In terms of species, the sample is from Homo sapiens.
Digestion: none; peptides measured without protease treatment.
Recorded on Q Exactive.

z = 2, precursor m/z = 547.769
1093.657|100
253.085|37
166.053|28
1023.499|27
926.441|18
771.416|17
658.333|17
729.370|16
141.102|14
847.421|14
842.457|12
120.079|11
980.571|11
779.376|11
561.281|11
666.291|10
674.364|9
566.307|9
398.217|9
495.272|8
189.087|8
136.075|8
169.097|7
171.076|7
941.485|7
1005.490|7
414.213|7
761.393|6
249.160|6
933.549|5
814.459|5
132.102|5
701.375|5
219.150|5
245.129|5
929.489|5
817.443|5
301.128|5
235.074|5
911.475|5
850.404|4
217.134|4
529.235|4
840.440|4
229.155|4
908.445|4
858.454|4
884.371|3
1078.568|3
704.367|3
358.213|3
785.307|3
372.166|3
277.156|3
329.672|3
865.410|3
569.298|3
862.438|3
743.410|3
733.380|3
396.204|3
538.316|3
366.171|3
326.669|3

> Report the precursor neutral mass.
The m/z less the proton mass (1.00728), all multiplied by 2, is 1093.523 Da.

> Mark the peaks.
166.053 -> y1 +M[+15.9949] | 253.085 -> y2 +S | 366.171 -> y3 +L | 529.235 -> y4 +Y | 666.291 -> y5 +H | 779.376 -> y6 +L | 926.441 -> y7 +F | 1023.499 -> y8 +P | 169.097 -> b2 +AP | 566.307 -> b5 +FLH | 729.370 -> b6 +Y | 842.457 -> b7 +L | 929.489 -> b8 +S | 189.087 -> y2-CH4SO | 235.074 -> y2-H2O | 1005.490 -> y8-H2O | 911.475 -> b8-H2O | 141.102 -> a2 | 538.316 -> a5 | 701.375 -> a6 | 814.459 -> a7 | 217.134 -> int PF-CO | 245.129 -> int PF | 249.160 -> int YL-CO | 277.156 -> int YL | 301.128 -> int HY | 358.213 -> int PFL | 398.217 -> int FLH | 414.213 -> int LHY | 495.272 -> int PFLH | 561.281 -> int FLHY | 658.333 -> int PFLHY | 771.416 -> int PFLHYL | 120.079 -> imm F | 136.075 -> imm Y

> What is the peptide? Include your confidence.
APFLHYLSM[+15.9949] (0.99)

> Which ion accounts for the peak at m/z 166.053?
Peak at m/z 166.053, assigned y1: the last residue (M), charge 1+.

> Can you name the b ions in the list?
b2, b5, b6, b7 and b8.